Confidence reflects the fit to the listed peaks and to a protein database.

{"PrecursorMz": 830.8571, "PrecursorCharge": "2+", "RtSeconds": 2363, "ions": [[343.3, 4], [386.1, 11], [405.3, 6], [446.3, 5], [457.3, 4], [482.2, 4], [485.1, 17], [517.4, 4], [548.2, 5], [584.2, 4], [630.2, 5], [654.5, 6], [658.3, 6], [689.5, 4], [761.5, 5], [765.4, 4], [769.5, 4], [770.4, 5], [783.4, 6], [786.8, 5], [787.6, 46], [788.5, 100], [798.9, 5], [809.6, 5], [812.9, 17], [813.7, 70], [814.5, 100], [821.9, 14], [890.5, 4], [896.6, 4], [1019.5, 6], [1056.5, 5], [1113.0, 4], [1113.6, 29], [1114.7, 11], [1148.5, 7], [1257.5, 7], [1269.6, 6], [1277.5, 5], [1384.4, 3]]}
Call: M(+15.99)EDGVGC(+57.02)LETAEEAK(+6.02)
Confidence in the match: fairly high
Other possibilities: nothing close
Chemical formula: C59[13C]6H107N17O29S2
Error: -4.0 ppm
Intensity explained: 16%
Protein: Myosin-9 (Myh9, Q8VDD5)
Organism: Mus musculus
Neutral mass: 1659.700 Da
Stretches of unproven order: M1-D3, G4-V5, T10-A11, E12-K15
Annotation:
ion	m/z
y4	482.2
y6	654.5
y7	783.4
y8	896.6
y9	1056.5
y10	1113.6
y12	1269.6
b5	548.2
p-H2O²⁺	821.9
y10+i	1114.7

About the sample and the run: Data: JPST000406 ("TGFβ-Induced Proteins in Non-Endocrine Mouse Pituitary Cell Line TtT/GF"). Sampled organism(s): Mus musculus. TtT/GF cells SILAC-labelled (light Arg/Lys vs 13C6 Arg/Lys); vehicle (light) mixed with TGFβ or SB431542 (heavy) samples; proteins fractionated into about 24 fractions; LC-MS/MS on LTQ Orbitrap. Conditions of this sample: strain: TtT/GF; material: cultured cells; silac mix: vehicle (light) and TGFβ (heavy); fraction: fraction 1. Protease: trypsin. The mass spectrometer was LTQ Orbitrap. Fragment tolerance: 0.5 m/z.